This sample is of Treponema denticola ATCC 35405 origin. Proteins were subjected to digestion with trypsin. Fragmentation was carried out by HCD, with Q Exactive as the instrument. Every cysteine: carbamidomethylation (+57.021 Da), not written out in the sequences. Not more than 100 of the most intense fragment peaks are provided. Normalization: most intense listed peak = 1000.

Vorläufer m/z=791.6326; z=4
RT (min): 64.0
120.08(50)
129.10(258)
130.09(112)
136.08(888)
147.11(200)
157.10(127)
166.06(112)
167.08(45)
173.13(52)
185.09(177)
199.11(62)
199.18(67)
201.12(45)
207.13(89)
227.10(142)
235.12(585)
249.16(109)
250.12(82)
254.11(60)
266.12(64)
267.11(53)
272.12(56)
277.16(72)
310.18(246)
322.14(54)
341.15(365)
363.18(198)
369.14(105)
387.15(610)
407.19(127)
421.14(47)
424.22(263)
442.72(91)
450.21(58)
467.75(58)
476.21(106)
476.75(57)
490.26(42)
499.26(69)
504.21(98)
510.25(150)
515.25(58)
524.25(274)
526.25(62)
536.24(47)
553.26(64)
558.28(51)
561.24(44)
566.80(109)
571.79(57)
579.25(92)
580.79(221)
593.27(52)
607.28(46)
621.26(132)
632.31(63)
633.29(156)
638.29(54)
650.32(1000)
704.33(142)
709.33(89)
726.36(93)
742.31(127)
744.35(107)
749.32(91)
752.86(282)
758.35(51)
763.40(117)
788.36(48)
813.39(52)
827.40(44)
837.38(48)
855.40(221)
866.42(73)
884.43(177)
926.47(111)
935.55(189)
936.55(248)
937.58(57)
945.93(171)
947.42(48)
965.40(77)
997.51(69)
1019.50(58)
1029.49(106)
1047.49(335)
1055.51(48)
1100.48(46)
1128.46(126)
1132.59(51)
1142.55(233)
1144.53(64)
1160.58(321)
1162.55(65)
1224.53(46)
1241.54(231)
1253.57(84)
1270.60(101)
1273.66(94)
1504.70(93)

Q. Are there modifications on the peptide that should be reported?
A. No, none to report.

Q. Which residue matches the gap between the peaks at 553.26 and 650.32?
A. Observed 97.06, residue mass 97.05, matched to proline (P).

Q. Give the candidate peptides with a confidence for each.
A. MKEHSLSAYLIPSSDPHQSEYLPENYK [99%]

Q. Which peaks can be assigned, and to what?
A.
147.11 → y1
310.18 → y2
424.22 → y3
553.26 → y4
650.32 → y5
763.40 → y6
926.47 → y7
1055.51 → y8
1142.55 → y9
1270.60 → y10
704.33 → y11++
1504.70 → y12
752.86 → y12++
945.93 → y16++
526.25 → b4
726.36 → b6
813.39 → b7
884.43 → b8
442.72 → b8++
1047.49 → b9
524.25 → b9++
1160.58 → b10
580.79 → b10++
1273.66 → b11
129.10 → y1-H2O
130.09 → y1-NH3
632.31 → y5-H2O
633.29 → y5-NH3
1253.57 → y10-NH3
744.35 → y12-NH3++
866.42 → b8-H2O
515.25 → b9-H2O++
571.79 → b10-H2O++
1019.50 → a9
1132.59 → a10
157.10 → int. PS-CO
167.08 → int. PS-H2O
173.13 → int. SL-CO
185.09 → int. PS
199.11 → int. PE-CO
201.12 → int. SL
227.10 → int. PE
235.12 → int. PH
249.16 → int. YL-CO
254.11 → int. PSS-H2O
266.12 → int. HQ
267.11 → int. EH
272.12 → int. PSS
277.16 → int. YL
322.14 → int. SAY
341.15 → int. PEN
363.18 → int. PHQ
387.15 → int. PSSD
450.21 → int. PHQS
504.21 → int. PENY
579.25 → int. PHQSE
621.26 → int. PSSDPH
742.31 → int. PHQSEY
136.08 → Imm-Y

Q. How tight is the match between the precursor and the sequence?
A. The computed m/z is 791.6315; the error is therefore +1.4 ppm.

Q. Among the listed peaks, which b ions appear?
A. b4, b6, b7, b8, b9, b10 and b11.

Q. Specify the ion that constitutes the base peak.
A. The ion y5 accounts for m/z 650.32: the last 5 residues (PENYK), charge 1+.